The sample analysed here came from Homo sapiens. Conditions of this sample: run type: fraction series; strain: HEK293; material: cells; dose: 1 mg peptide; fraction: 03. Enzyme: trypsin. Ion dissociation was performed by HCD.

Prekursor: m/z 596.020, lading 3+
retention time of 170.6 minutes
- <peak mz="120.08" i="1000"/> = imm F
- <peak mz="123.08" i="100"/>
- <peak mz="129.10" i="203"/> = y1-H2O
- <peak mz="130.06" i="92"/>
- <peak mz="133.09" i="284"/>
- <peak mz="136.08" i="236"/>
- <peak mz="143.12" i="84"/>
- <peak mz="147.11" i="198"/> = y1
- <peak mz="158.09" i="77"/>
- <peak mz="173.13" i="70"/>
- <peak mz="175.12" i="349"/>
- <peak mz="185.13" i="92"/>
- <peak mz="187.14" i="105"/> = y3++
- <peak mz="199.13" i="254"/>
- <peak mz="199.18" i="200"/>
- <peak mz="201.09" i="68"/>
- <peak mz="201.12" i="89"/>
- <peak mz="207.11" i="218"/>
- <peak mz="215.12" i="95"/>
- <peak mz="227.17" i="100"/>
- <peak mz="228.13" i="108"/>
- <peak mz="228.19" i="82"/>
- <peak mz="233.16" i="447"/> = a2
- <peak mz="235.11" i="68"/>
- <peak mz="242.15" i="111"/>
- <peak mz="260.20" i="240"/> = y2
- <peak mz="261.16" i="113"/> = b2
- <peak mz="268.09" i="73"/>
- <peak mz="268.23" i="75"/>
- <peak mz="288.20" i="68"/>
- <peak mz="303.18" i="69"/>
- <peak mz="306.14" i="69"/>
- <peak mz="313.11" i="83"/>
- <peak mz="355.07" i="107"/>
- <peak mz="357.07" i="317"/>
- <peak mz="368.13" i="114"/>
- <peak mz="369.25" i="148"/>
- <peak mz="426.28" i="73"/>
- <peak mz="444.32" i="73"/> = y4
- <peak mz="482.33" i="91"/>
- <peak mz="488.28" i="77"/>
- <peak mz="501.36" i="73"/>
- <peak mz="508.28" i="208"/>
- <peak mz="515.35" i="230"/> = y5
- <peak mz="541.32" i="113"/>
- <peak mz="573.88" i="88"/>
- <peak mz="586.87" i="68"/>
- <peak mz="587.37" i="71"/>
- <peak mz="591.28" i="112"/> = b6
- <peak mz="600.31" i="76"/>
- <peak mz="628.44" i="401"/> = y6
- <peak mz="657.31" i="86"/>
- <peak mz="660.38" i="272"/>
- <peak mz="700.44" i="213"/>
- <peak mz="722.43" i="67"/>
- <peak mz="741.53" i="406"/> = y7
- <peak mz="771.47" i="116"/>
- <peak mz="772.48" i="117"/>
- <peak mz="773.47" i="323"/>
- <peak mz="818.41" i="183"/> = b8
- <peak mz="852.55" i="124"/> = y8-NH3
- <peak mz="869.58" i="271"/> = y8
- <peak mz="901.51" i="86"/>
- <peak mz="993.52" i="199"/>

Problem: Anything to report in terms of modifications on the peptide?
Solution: Yes. The peptide carries the following: deamidation on N3.

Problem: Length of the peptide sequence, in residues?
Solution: 17 amino acid residues.

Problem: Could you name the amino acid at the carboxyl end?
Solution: Lysine, written K.

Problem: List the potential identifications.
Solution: FIN[Deamidated]GSALNVQIIAALIK, 95%

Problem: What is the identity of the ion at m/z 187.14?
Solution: The peak at m/z 187.14 belongs to y3++, i.e. the last 3 residues (LIK), charge 2+.

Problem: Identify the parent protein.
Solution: Ubiquitin carboxyl-terminal hydrolase 9X (USP9X, Q93008), residues 241 to 257.